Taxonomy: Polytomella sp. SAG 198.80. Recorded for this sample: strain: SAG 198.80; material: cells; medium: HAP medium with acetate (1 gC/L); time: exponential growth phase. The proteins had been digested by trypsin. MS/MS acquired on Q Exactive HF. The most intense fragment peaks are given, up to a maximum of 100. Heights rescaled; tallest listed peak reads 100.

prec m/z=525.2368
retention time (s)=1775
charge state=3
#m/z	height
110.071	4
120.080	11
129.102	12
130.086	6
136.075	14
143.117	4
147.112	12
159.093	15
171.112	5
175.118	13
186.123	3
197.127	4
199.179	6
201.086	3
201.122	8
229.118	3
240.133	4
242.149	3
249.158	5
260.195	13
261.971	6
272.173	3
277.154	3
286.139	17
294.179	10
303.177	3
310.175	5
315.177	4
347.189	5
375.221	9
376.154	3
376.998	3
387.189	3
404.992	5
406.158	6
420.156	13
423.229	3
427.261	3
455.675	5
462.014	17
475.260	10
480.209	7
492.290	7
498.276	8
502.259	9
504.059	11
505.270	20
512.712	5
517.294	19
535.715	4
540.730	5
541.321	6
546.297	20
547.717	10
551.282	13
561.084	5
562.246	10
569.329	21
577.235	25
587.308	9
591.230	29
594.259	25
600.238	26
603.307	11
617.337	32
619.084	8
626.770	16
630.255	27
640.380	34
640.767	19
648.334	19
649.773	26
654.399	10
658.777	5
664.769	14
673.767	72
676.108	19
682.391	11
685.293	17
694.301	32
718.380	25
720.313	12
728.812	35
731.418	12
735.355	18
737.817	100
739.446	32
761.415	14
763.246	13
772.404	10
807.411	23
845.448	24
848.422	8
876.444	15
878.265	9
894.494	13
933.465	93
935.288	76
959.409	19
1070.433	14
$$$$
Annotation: {"y1 +K": 147.112, "y2 +F": 294.179, "y5 +GAE": 551.282, "y9": 959.409, "y9^2": 480.209, "y11^2 +VE": 594.259, "y12^2 +E": 658.777, "y13^2 +A": 694.301, "y14^2 +S": 737.817, "b4": 387.189, "y1-H2O": 129.102, "y1-NH3": 130.086, "y2-NH3": 277.154, "y7-NH3": 718.380, "y10-H2O": 1070.433, "y12-H2O^2": 649.773, "y13-H2O^2": 685.293, "y14-H2O^2": 728.812, "b3-H2O": 240.133, "internal-ALG": 242.149, "internal-VEG": 286.139, "immonium F": 120.080}
Best hit: VSAEVEGEALGAEFK + a calcium ion in place of two protons (+37.947 Da) (site open)
Probability correct: 90%
Runners-up: n/a
From protein: 40S ribosomal protein S6 (PPAR00522_LOCUS1364, A0A7S0UK36); Residues: 32-46; Neutral mass: 1572.689 Da